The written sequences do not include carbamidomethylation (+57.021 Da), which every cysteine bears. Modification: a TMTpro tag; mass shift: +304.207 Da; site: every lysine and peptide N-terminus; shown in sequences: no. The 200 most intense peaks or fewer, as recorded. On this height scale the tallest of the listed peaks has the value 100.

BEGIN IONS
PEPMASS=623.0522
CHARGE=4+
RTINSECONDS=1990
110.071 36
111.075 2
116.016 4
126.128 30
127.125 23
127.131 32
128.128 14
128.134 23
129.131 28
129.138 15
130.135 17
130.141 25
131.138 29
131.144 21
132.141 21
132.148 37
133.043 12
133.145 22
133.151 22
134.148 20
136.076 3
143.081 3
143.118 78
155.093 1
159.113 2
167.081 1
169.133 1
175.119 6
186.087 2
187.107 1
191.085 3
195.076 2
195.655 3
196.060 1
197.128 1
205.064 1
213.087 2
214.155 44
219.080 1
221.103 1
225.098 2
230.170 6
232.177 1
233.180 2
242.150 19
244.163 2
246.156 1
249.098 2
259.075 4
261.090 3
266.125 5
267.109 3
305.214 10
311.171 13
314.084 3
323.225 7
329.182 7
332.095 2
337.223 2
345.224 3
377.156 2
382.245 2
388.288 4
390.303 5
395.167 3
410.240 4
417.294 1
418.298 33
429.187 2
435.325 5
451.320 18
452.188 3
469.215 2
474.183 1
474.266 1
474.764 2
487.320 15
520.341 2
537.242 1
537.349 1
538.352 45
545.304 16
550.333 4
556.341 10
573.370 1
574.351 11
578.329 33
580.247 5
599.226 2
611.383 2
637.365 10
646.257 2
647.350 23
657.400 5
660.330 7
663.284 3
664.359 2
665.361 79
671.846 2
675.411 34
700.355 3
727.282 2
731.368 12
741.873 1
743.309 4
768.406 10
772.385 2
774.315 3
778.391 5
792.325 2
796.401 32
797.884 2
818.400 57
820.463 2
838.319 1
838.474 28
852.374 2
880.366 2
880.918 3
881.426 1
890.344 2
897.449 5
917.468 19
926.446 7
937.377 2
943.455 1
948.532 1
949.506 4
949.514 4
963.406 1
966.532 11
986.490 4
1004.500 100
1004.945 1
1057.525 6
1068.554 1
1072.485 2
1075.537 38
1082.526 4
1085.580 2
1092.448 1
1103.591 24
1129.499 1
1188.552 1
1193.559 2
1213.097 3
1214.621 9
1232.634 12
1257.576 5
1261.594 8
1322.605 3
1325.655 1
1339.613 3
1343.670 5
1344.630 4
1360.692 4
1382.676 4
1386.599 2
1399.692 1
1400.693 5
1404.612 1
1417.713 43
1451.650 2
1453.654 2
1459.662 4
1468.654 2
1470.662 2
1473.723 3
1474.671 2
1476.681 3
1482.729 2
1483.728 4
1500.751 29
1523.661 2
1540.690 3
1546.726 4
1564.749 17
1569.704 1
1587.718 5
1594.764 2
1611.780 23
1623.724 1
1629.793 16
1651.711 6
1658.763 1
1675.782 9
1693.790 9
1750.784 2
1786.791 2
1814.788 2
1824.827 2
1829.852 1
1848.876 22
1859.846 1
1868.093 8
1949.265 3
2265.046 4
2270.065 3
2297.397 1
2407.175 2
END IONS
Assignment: LCSMEM(+15.99)GQEHQYHSK 99%
PTMs: oxidation on M6
Calculated mass: 2488.1794 Da
Explained intensity: 59%
Source protein: Calcium-dependent secretion activator 1 (Cadps, Q62717)
Residues: 1087-1101
Protein's organism: Rattus norvegicus
Precursor neutral mass: 2488.180 Da
Stretches of unproven order: none
What each peak is: 110.07 imm H | 111.08 imm H M+1 | 126.13 reporter | 127.13 reporter | 127.13 reporter | 128.13 reporter | 128.13 reporter | 129.13 reporter | 129.14 reporter | 130.14 reporter | 130.14 reporter | 131.14 reporter | 131.14 reporter | 132.14 reporter | 132.15 reporter | 133.04 imm C(cam) | 133.15 reporter | 133.15 reporter | 134.15 reporter | 136.08 imm Y | 186.09 GQ internal | 191.09 SM-CO internal | 205.06 M(+15.99)G internal | 219.08 SM internal | 225.10 HS internal | 249.10 EH-H2O internal | 261.09 ME internal | 266.13 HQ internal | 267.11 EH internal | 305.21 tag ion | 377.16 QEH-H2O internal | 390.30 a1 | 395.17 QEH internal | 418.30 b1 | 429.19 HQY internal | 451.32 y1 | 452.19 GQEH internal | 474.76 y5-H2O++ | 520.34 y2-H2O | 538.35 y2 | 550.33 a2 | 578.33 b2 | 637.37 a3 | 647.35 b3-H2O | 657.40 y3-H2O | 665.36 b3 | 671.85 y8-H2O++ | 675.41 y3 | 700.36 y9-H2O++ | 768.41 a4 | 778.39 b4-H2O | 796.40 b4 | 820.46 y4-H2O | 838.47 y4 | 949.51 y5-NH3 | 966.53 y5 | 1072.49 b6 | 1085.58 y6-H2O | 1103.59 y6 | 1129.50 b7 | 1193.56 b8-CH4SO | 1214.62 y7-H2O | 1232.63 y7 | 1322.61 b9-CH4SO | 1343.67 y8-NH3 | 1360.69 y8 | 1386.60 b9 | 1399.69 y9-H2O | 1400.69 y9-NH3 | 1417.71 y9 | 1459.66 b10-CH4SO | 1500.75 y10-CH4SO | 1523.66 b10 | 1546.73 y10-H2O | 1564.75 y10 | 1587.72 b11-CH4SO | 1623.72 a11 | 1629.79 y11-CH4SO | 1651.71 b11 | 1675.78 y11-H2O | 1693.79 y11 | 1750.78 b12-CH4SO | 1786.79 a12 | 1814.79 b12 | 1824.83 y12

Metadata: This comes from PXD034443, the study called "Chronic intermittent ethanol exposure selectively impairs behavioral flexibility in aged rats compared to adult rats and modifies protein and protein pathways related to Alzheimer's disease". Sample: Rattus norvegicus. Sample conditions: material: hippocampus; time: young adult (8 weeks old at start); tmt mix: ethanol gavage and water gavage rats; fraction: 24. The protease used was trypsin. The instrument used was Q Exactive HF.